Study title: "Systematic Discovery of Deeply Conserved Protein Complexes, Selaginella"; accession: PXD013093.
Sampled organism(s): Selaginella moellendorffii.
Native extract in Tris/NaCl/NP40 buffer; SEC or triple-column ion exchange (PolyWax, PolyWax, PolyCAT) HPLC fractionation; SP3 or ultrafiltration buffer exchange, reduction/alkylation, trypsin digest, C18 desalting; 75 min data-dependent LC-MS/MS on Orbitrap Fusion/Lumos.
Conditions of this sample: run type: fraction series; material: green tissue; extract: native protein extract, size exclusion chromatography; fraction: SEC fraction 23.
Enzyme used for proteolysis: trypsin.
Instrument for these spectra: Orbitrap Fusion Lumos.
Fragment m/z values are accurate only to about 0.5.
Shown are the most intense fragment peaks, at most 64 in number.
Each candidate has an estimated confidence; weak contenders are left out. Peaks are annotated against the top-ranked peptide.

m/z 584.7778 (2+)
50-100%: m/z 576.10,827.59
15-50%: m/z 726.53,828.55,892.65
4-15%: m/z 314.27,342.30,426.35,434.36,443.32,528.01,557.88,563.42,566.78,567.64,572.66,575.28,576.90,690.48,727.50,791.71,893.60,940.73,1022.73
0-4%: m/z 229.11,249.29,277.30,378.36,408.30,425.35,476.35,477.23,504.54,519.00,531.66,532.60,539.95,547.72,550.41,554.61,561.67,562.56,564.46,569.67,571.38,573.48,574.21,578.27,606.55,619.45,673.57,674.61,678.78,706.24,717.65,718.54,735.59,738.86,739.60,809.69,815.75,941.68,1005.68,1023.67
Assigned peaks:
434.36 y4+
563.42 y5+
726.53 y6+
827.59 y7+
940.73 y8+
528.01 y9++
342.30 b4+
443.32 b5+
606.55 b6+
735.59 b7+
893.60 b9+
1022.73 b10+
425.35 b5-H2O+
426.35 b5-NH3+
718.54 b7-NH3+
314.27 a4+
576.10 precursor-H2O++
564.46 y5+ isotope
727.50 y6+ isotope
828.55 y7+ isotope
941.68 y8+ isotope
1023.67 b10+ isotope
Call: GGNLTYESAEK
Confidence in the match: secure
Also possible: none close
Modifications: none; Chemical formula: C49H77N13O20; Cleavages seen: 8 of 10; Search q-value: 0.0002; Protein match: tyrosine--tRNA ligase (SELMODRAFT_140742, D8QSG6); Species: Selaginella moellendorffii; Observed mass: 1167.541 Da; Stretches of unproven order: S8-A9